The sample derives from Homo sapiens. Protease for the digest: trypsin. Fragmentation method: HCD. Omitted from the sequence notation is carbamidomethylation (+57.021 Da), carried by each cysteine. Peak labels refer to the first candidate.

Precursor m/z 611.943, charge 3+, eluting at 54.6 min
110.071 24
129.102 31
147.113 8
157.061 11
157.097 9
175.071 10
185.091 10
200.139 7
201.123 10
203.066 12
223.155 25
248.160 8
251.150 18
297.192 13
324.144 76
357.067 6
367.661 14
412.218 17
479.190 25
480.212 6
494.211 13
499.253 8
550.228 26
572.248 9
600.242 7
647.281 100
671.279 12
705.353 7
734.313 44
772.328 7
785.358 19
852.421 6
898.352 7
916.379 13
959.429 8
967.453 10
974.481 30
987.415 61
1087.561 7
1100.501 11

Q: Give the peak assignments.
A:
- 479.190: y4
- 550.228: y5 +A
- 647.281: y6 +P
- 324.144: y6^2
- 734.313: y7 +S
- 367.661: y7^2
- 203.066: b2 +SD
- 600.242: b5 +PYH
- 671.279: b6 +A
- 772.328: b7 +T
- 916.379: b9 +SG
- 987.415: b10 +A
- 494.211: b10^2
- 1100.501: b11 +L
- 175.071: a2
- 572.248: a5
- 157.097: internal SP-28
- 185.091: internal SP
- 200.139: internal AK
- 201.123: internal LS
- 297.192: internal PAK
- 412.218: internal PAKD
- 110.071: imm. H

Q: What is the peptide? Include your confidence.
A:
* SDPYHATSGALSPAKDCG - 99%